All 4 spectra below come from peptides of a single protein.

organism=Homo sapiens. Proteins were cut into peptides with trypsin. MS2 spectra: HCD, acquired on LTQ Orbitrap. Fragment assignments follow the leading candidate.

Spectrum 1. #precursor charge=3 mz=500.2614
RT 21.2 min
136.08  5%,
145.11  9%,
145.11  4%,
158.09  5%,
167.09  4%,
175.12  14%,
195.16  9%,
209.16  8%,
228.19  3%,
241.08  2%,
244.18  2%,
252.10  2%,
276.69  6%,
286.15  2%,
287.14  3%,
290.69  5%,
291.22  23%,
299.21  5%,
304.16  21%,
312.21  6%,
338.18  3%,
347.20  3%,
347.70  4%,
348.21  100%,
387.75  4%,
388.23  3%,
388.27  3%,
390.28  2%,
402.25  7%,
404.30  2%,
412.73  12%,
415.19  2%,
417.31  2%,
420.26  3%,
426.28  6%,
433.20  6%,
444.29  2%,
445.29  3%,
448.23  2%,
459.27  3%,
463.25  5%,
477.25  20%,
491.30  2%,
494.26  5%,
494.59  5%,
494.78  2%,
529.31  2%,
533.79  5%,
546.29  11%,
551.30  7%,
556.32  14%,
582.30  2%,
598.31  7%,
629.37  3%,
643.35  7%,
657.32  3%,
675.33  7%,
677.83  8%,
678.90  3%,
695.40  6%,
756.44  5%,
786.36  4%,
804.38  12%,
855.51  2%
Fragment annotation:
  136.08 immonium Y
  158.09 y1-NH3
  175.12 y1
  209.16 b1++
  286.15 y2-H2O
  287.14 y2-NH3
  290.69 b2++
  304.16 y2
  348.21 b3++
  412.73 b4++
  415.19 y3-H2O
  417.31 b1
  433.20 y3
  477.25 b5++
  494.26 p-H2O+++
  494.59 p-NH3+++
  533.79 b6++
  546.29 y4
  598.31 b7++
  657.32 y5-H2O
  675.33 y5
  695.40 b3
  786.36 y6-H2O
  804.38 y6
Match: [iTRAQ4plex]-K[iTRAQ4plex]YDEELEER
Probability correct: 0.99

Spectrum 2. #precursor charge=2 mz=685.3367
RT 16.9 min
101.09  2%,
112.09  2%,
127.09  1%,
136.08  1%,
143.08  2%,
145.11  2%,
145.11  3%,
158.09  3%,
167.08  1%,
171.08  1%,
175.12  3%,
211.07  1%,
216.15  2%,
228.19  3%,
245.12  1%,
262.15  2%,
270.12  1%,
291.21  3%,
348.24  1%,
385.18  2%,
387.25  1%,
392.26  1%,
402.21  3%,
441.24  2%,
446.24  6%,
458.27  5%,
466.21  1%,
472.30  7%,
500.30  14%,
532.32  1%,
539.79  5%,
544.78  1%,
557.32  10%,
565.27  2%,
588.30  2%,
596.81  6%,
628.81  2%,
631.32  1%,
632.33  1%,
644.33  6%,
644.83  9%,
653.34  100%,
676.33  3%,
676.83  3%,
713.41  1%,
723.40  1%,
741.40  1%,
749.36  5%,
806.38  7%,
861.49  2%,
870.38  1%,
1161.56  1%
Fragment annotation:
  112.09 immonium R-NH3
  136.08 immonium Y
  158.09 y1-NH3
  175.12 y1
  211.07 b2-NH3
  245.12 y2-NH3
  262.15 y2
  402.21 y4-CH4SO
  466.21 y4
  472.30 a3
  500.30 b3
  557.32 b4
  565.27 y5-CH4SO
  596.81 y10-CH4SO++
  628.81 y10++
  653.34 p-CH4SO++
  676.33 p-H2O++
  676.83 p-NH3++
  713.41 a6
  723.40 b6-H2O
  741.40 b6
  749.36 y7-CH4SO
  806.38 y8-CH4SO
  870.38 y8
Match: [Acetyl]-ANK[iTRAQ4plex]GPSYGM[Oxidation]SR
Probability correct: 0.99

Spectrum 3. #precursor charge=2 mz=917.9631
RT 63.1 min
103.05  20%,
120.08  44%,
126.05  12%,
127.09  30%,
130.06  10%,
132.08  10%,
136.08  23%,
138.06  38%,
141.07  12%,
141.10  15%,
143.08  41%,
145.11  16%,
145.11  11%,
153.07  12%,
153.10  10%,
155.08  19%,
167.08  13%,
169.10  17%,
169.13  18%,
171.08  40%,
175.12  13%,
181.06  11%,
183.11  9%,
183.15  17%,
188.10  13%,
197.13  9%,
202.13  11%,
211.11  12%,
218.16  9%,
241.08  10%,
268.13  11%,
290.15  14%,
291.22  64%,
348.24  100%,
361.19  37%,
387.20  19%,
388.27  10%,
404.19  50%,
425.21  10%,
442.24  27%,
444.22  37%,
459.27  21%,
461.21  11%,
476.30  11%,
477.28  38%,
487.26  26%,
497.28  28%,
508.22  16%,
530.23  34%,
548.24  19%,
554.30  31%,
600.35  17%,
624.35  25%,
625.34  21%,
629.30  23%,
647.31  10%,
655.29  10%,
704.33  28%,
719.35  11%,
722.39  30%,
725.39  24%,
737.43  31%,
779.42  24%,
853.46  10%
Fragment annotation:
  120.08 immonium F
  218.16 a1
  291.22 y1
  348.24 y2
  361.19 b2
  444.22 b3-CH4SO
  459.27 y3-H2O
  477.28 y3
  508.22 b3
  624.35 y4
  655.29 b4
  719.35 b5-CH4SO
  737.43 y5
Match: [iTRAQ4plex]-TDM[Oxidation]FQTVDLFEGK[iTRAQ4plex]
Probability correct: 0.99

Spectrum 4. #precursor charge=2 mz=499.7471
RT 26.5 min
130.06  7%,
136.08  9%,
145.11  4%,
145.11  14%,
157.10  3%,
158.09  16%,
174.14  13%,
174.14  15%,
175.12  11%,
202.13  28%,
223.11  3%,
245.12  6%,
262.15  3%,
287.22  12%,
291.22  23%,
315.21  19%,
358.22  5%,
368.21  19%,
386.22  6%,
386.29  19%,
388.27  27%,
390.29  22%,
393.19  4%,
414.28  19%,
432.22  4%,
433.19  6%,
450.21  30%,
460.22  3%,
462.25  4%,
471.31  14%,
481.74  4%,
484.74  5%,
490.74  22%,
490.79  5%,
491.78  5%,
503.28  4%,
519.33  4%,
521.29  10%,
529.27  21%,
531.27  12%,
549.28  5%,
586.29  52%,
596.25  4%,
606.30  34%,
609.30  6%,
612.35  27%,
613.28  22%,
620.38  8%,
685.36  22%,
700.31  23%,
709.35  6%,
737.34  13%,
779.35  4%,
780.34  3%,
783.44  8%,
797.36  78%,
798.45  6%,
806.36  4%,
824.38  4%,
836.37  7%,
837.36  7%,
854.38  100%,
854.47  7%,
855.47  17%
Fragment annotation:
  136.08 immonium Y
  145.11 cleaved tag
  158.09 y1-NH3
  174.14 a1
  175.12 y1
  202.13 b1
  245.12 y2-NH3
  262.15 y2
  358.22 a3
  368.21 b3-H2O
  386.22 b3
  393.19 y3
  433.19 y4-NH3
  450.21 y4
  490.74 p-H2O++
  521.29 a4
  531.27 b4-H2O
  549.28 b4
  596.25 y5-NH3
  606.30 b5
  613.28 y5
  700.31 y6
  709.35 a6
  737.34 b6
  779.35 y7-H2O
  780.34 y7-NH3
  797.36 y7
  806.36 b7-H2O
  824.38 b7
Match: [iTRAQ4plex]-GPSYGMSR
Probability correct: 0.99

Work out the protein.
Transgelin (TAGLN, Q01995).

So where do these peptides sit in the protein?
ANKGPSYGMSR (2-12), GPSYGMSR (5-12), KYDEELEER (21-29), TDMFQTVDLFEGK (109-121).

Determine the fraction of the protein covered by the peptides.
Residues covered: 33; residues in the protein: 201; coverage: 16%.